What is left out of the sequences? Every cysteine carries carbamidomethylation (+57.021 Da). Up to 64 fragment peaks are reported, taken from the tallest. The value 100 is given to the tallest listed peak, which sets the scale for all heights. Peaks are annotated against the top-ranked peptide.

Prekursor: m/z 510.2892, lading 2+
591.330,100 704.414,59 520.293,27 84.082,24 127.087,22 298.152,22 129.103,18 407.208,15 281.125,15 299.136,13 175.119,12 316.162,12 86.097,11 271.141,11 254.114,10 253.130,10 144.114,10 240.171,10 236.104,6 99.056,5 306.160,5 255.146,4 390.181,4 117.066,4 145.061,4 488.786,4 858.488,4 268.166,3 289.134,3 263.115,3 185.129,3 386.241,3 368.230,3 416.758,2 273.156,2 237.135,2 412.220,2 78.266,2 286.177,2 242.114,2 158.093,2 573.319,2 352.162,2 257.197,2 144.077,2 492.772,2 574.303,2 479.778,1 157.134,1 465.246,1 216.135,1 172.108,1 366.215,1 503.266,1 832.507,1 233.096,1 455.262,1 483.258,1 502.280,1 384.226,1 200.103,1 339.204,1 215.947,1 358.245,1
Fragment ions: 86.10 -> imm. L/I, 117.07 -> a2, 145.06 -> b2, 157.13 -> IA-CO internal, 158.09 -> y1-NH3, 175.12 -> y1, 185.13 -> IA internal, 233.10 -> TM internal, 268.17 -> ALT-H2O internal, 286.18 -> ALT internal, 289.13 -> y2-NH3, 298.15 -> b3-H2O, 299.14 -> b3-NH3, 306.16 -> y2, 316.16 -> b3, 390.18 -> y3-NH3, 407.21 -> y3, 412.22 -> b4-NH3, 483.26 -> b5-NH3, 502.28 -> y4-H2O, 503.27 -> y4-NH3, 520.29 -> y4, 573.32 -> y5-H2O, 574.30 -> y5-NH3, 591.33 -> y5, 704.41 -> y6, 858.49 -> y7-NH3
Top hit: GSK(+43.01)IALTMR (prob. 70%) / (+43.01)-GSKIALTMR (prob. 20%)
The fragments leave the site open.
Measured neutral mass: 1018.564 Da

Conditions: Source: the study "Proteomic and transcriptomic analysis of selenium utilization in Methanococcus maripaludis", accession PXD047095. Sample origin: Methanococcus maripaludis. Conditions of this sample: strain: JJ (DSM 2067); genome: CP026606; material: cells; medium: McSe medium. Protease: trypsin. Instrument: Q Exactive; fragmentation: HCD.